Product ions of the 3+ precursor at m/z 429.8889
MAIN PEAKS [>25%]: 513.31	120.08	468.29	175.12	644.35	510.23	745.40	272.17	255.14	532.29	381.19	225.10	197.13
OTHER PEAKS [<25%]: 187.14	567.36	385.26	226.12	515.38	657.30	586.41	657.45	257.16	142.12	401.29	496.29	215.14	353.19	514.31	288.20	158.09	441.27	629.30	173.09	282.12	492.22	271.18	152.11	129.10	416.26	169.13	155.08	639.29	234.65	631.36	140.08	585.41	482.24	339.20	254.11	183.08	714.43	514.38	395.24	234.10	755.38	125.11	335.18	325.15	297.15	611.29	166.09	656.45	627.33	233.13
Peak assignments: y1 +R at 175.12; y2 +P at 272.17; y3 +I at 385.26; y4 +M(+15.99) at 532.29; y5 +V at 631.36; b2 +HS at 225.10; b3 +G at 282.12; b4 +V at 381.19; b5 +E at 510.23; b6 +F at 657.30; y1-NH3 at 158.09; y2-NH3 at 255.14; y4-CH4SO at 468.29; y5-CH4SO at 567.36; y6-CH4SO at 714.43; b5-H2O at 492.22; b6-H2O at 639.29; a4 at 353.19; a5 at 482.24; a6 at 629.30; imm F at 120.08
First choice: HSGVEFVM(+15.99)IPR (0.99)
Error: +0.6 ppm | Source protein: Glycine cleavage system P protein, subunit 1 (gcvP1, Q73M84) | Location: 171-181 | Species: Treponema denticola | Order not fixed by the main ion series: H1-S2

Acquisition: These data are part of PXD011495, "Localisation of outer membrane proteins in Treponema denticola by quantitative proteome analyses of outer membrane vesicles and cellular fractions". Organism(s): Treponema denticola ATCC 35405. Sample details: strain: ATCC 35405. The enzyme used for digestion was trypsin. Spectra from Q Exactive.